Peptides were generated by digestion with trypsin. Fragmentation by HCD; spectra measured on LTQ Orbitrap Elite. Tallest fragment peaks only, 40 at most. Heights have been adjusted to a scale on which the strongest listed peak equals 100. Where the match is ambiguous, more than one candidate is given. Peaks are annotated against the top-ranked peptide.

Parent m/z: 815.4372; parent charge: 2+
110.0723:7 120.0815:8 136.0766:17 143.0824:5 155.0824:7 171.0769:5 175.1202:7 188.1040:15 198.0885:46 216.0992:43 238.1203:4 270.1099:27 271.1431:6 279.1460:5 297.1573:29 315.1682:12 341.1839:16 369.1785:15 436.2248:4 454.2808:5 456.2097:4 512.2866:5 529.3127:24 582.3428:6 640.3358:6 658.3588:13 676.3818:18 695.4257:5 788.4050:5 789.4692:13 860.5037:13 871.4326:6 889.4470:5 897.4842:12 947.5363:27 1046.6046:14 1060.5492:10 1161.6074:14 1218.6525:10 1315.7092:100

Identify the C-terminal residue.
R = arginine.

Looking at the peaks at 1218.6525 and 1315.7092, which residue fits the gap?
The spacing comes out at 97.0567. That corresponds to proline (P), residue mass 97.0528.

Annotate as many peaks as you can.
y1 +R	175.12
y5	529.31
y6 +F	676.38
y7 +L	789.47
y8 +A	860.50
y9 +S	947.54
y10 +V	1046.60
y12 +GD	1218.65
y13 +P	1315.71
y13++	658.36
b2 +NT	216.10
b3 +V	315.17
y5-NH3	512.29
b2-H2O	198.09
b3-H2O	297.16
a2	188.10
int. PG	155.08
int. PGD	270.11
int. VPGD	369.18
int. PGDVS	456.21
Imm-F	120.08

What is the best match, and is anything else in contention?
1) NTVPGDVSALFPSGLR	0.99

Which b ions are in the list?
b2 and b3.

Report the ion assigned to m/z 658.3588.
What appears at m/z 658.3588 is y13++, namely the last 13 residues (PGDVSALFPSGLR), charge 2+.

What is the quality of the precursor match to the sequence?
The error is +4.7 ppm relative to the theoretical m/z of 815.4334.

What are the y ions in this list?
y1, y5, y6, y7, y8, y9, y10, y12 and y13.